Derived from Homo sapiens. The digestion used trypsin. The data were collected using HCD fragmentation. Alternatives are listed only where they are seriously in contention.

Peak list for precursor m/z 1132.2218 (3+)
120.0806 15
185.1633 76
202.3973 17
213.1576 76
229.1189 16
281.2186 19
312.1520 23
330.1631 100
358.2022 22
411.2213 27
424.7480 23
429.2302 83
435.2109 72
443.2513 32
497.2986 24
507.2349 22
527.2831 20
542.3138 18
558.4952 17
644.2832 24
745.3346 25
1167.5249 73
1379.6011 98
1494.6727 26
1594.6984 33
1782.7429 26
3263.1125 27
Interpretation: VLTDILNAMDIFIELVTNPDGFAFTHSMNR, fairly confident, 90%
Mods: none
Chemical formula: C152H236N38O46S2
Theoretical neutral mass: 3393.6737 Da
Precursor error: -8.9 ppm
Explained intensity: 67%
Backbone bonds with an ion: 9 of 29
Protein's organism: Homo sapiens
Observed mass: 3393.644 Da
Order taken from the database: V1-L2, T3-D4, L6-V16, T17-N18, P19-D20, G21-F24, S27-R30
Peak labels:
120.0806 15 F immonium
185.1633 76 a2
202.3973 17 ?
213.1576 76 b2
229.1189 16 ?
281.2186 19 ?
312.1520 23 internal LTD-H2O
330.1631 100 internal LTD
358.2022 22 ?
411.2213 27 b4-H2O
424.7480 23 ?
429.2302 83 b4
435.2109 72 ?
443.2513 32 ?
497.2986 24 ?
507.2349 22 y4
527.2831 20 ?
542.3138 18 b5
558.4952 17 ?
644.2832 24 y5
745.3346 25 y6
1167.5249 73 y10
1379.6011 98 y12
1494.6727 26 ?
1594.6984 33 y14
1782.7429 26 ?
3263.1125 27 ?